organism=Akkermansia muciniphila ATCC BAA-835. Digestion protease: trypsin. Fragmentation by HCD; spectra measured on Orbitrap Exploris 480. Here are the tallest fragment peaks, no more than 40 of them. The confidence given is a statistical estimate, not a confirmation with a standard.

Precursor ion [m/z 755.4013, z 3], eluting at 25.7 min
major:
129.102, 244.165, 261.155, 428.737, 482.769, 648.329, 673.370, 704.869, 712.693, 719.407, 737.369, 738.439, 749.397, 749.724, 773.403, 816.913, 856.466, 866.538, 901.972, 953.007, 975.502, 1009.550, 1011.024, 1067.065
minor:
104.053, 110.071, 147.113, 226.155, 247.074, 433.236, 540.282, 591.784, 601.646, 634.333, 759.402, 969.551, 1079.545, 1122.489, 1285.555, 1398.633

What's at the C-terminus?
Lysine (K)

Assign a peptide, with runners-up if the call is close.
VRQHTDKVDCLLHSVAFAPK
Est. probability: 0.99

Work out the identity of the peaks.
* 110.07 = H immonium
* 129.10 = y1-H2O+
* 147.11 = y1+
* 226.16 = y2-H2O+
* 244.17 = y2+
* 428.74 = y8++
* 433.24 = b7++
* 482.77 = b8++
* 540.28 = b9++
* 591.78 = b10++
* 648.33 = b11++
* 704.87 = b12++
* 719.41 = y7+
* 737.37 = b6+
* 749.40 = precursor-H2O+++
* 749.72 = precursor-NH3+++
* 773.40 = b13++
* 816.91 = b14++
* 856.47 = y8+
* 901.97 = b16++
* 969.55 = y9+
* 975.50 = b17++
* 1011.02 = b18++

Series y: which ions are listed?
y1, y2, y7, y8 and y9.

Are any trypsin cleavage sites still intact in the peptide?
Yes, 2; the enzyme did not cut after R2 and K7.

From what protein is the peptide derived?
Enoyl-[acyl-carrier-protein] reductase [NADH] (Amuc_1642, B2UM18), residues 82 to 101.